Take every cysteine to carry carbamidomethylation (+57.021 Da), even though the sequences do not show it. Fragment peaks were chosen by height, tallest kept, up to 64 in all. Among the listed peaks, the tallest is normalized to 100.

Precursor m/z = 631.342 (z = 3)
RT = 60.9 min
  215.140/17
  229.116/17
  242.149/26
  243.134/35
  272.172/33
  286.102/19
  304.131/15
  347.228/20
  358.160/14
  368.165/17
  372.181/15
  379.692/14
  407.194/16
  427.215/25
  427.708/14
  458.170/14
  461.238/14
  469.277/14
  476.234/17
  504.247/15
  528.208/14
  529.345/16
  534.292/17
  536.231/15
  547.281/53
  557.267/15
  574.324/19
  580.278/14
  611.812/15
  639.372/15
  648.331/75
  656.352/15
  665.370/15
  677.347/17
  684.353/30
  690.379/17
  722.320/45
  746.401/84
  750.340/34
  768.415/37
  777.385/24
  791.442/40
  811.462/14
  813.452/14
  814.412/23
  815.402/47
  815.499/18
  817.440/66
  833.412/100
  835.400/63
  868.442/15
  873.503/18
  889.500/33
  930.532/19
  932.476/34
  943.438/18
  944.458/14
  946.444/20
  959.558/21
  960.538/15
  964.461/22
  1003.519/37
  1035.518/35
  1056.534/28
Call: LVSSFLEIAVGQTAETAR
Match probability: 90%
Modifications: none | Bond coverage: 6 of 17 | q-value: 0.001 | Order taken from the database: L1-F5, L6-I8, G11-Q12, A14-R18
Fragment annotation: 379.692 y7-H2O++ | 534.292 b5 | 547.281 y5 | 648.331 y6 | 815.402 y8-H2O | 833.412 y8 | 889.500 b8 | 932.476 y9 | 960.538 b9 | 1003.519 y10

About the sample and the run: Organism(s): Arabidopsis thaliana. Sample conditions: extract: IgG bead affinity purification, in-gel tryptic digest. Proteolytic enzyme: trypsin. Acquired on maXis.